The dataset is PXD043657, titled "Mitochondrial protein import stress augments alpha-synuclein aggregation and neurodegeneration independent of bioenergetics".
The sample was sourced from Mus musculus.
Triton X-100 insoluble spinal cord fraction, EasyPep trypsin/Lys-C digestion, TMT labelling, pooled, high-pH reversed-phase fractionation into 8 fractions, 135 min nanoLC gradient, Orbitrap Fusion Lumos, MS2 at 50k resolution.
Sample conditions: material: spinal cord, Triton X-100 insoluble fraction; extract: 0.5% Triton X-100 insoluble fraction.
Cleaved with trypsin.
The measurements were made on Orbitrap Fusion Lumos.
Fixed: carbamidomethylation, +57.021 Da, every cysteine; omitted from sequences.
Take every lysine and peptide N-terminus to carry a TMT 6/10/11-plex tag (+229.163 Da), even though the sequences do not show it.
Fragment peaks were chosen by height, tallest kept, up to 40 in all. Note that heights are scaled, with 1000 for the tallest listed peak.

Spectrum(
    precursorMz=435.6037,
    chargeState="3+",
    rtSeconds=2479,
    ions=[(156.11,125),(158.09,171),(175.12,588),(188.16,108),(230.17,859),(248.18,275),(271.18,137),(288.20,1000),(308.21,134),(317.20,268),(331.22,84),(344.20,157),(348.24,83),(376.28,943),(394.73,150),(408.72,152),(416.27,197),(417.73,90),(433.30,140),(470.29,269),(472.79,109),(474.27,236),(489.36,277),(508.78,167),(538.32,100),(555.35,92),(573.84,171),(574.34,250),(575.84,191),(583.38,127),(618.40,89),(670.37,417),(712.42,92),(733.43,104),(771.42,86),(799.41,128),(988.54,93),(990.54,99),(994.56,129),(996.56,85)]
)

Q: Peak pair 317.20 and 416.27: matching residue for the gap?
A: The spacing of 99.07 matches valine (V), whose residue mass is 99.07.

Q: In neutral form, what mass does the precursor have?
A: It is 1303.789 Da, since (m/z − 1.00728) × 3 gives that value.

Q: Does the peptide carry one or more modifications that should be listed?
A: Modifications to report: none.

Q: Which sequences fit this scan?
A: {"SVRDEIK": "99%"}

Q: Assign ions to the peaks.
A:
ion	m/z
y1	376.28
tag ion	230.17
b4-NH3	670.37
y2	489.36
b1	317.20
b2	416.27
b4(2+)	344.20
b5(2+)	408.72
b5-NH3	799.41
y4	733.43
b3-NH3	555.35
y3	618.40

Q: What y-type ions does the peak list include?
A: y1, y2, y3 and y4.